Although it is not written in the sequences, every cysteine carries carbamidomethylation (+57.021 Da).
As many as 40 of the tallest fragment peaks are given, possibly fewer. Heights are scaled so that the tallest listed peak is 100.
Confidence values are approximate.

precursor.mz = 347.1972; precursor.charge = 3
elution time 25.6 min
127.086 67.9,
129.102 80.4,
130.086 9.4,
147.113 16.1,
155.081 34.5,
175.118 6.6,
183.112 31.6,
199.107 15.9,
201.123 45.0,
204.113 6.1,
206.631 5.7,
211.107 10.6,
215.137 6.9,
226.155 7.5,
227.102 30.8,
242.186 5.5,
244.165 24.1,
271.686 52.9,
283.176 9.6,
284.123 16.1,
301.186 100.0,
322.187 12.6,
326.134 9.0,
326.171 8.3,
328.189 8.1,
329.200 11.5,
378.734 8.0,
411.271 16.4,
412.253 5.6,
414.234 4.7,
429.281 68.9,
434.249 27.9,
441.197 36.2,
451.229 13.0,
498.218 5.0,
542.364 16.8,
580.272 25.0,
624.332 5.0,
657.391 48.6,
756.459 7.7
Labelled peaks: 147.11 y1, 244.17 y2, 301.19 y3, 429.28 y4, 542.36 y5, 271.69 y5²⁺, 657.39 y6, 329.20 y6²⁺, 756.46 y7, 378.73 y7²⁺, 328.19 y9³⁺, 155.08 b2, 284.12 b3, 498.22 b5, 129.10 y1-H2O, 130.09 y1-NH3, 226.16 y2-H2O, 283.18 y3-H2O, 411.27 y4-H2O, 412.25 y4-NH3, 206.63 y4-NH3²⁺, 434.25 y8-H2O²⁺, 127.09 a2, 199.11 internal PE-CO, 227.10 internal PE, 242.19 internal LK, 326.17 internal PEV, 414.23 internal DLKG, 441.20 internal PEVD
Candidates, best first:
#1 GPEVDLKGPK (uncertain)
#2 GPEVDIKGPK (uncertain)
Mass alone cannot separate the I and L versions.
Measured neutral mass: 1038.570 Da

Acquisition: The sample material stems from Homo sapiens. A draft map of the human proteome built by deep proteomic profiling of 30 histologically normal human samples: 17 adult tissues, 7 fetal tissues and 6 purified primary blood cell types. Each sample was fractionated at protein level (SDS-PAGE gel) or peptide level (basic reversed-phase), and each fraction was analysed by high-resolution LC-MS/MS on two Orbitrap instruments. Cleavage enzyme: trypsin. Fragmented using HCD.